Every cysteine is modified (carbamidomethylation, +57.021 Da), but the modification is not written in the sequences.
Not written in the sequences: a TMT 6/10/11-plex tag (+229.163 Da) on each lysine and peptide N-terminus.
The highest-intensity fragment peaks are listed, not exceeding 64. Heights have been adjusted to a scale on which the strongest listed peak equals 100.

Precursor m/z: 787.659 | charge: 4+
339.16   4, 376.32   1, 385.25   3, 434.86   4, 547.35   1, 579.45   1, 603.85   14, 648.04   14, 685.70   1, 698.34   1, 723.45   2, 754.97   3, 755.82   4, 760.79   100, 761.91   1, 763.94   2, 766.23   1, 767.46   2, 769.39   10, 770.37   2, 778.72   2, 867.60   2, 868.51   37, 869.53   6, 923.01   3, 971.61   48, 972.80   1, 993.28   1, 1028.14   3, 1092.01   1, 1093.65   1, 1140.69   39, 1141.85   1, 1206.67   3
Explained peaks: 923.01 -> y(17)²⁺, 971.61 -> y(18)²⁺, 648.04 -> y(18)³⁺, 1028.14 -> y(19)²⁺, 1140.69 -> y(21)²⁺, 760.79 -> y(21)³⁺, 698.34 -> b(4), 769.39 -> b(5), 385.25 -> b(5)²⁺, 868.51 -> b(6), 434.86 -> b(6)²⁺, 1206.67 -> b(9), 603.85 -> b(9)²⁺, 770.37 -> b(5) isotope, 869.53 -> b(6) isotope
ID: WPQGAVPQLPPSAPATSEM(+15.99)TTTPERPR (confidence 90%)
Modifications: oxidation on M19
Elemental formula: C135[13C]4H220N37[15N]O43S
Explained intensity: 89%
Cleavages seen: 6 of 26
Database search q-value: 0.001
Neutral mass: 3146.607 Da
Order not fixed by the main ion series: W1-G4, P7-Q8, P11-R27

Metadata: The sample was prepared from Homo sapiens. Conditions of this sample: run type: fraction series; strain: Jurkat; material: cells; health: T-cell acute lymphoblastic leukemia cell line; time: 4 hours; tmt channels: vehicle (DMSO) x3, ALV1 1 µM, ALV2 1 µM; fraction: 2. Peptides were generated by digestion with trypsin. Precursors were fragmented using CID; instrument: Orbitrap Fusion Lumos. MS2 resolution: low (0.5 m/z tolerance).